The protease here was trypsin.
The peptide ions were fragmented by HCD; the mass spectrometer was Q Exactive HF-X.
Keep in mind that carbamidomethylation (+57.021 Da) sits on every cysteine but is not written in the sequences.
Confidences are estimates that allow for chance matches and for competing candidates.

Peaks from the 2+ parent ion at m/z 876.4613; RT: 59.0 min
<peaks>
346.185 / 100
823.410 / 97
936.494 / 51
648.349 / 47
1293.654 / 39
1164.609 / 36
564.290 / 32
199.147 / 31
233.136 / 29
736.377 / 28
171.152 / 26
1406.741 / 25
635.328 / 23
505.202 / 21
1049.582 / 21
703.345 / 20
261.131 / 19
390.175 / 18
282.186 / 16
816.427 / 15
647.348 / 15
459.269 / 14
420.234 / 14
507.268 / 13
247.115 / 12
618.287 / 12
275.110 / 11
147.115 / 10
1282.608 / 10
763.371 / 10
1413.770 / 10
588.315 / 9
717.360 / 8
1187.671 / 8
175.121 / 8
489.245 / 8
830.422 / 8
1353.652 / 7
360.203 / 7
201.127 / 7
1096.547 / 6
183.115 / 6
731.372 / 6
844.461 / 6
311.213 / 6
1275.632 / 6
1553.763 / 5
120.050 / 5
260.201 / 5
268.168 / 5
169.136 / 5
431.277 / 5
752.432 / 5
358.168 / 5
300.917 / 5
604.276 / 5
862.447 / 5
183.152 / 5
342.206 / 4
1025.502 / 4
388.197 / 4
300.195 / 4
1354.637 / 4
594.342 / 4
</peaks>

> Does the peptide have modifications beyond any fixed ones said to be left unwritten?
Yes, the peptide bears oxidation on M3.

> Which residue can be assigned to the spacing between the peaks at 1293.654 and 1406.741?
The step is 113.087; leucine or isoleucine (L/I) has residue mass 113.084 and matches it.

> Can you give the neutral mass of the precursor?
Neutral mass = 2 × (m/z − 1.00728) = 1750.908 Da.

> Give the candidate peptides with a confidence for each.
{"VVM[Oxidation]IEDLISTAGSCLK": "99%"}

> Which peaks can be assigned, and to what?
147.115: y1, 171.152: a2, 183.115: internal IS-H2O, 199.147: b2, 201.127: internal IS, 233.136: internal M[Oxidation]I-CO, 247.115: internal VM[Oxidation], 260.201: y2, 261.131: internal M[Oxidation]I, 282.186: b3-CH4SO, 342.206: internal DLI, 346.185: b3, 358.168: internal IED, 360.203: internal VM[Oxidation]I, 390.175: internal M[Oxidation]IE, 420.234: y3, 431.277: a4, 459.269: b4, 489.245: internal VM[Oxidation]IE, 505.202: internal M[Oxidation]IED, 507.268: y4, 564.290: y5, 588.315: b5, 635.328: y6, 703.345: b6, 736.377: y7, 752.432: b7-CH4SO, 816.427: b7, 823.410: y8, 844.461: parent-CH4SO++, 936.494: y9, 1049.582: y10, 1164.609: y11, 1293.654: y12, 1406.741: y13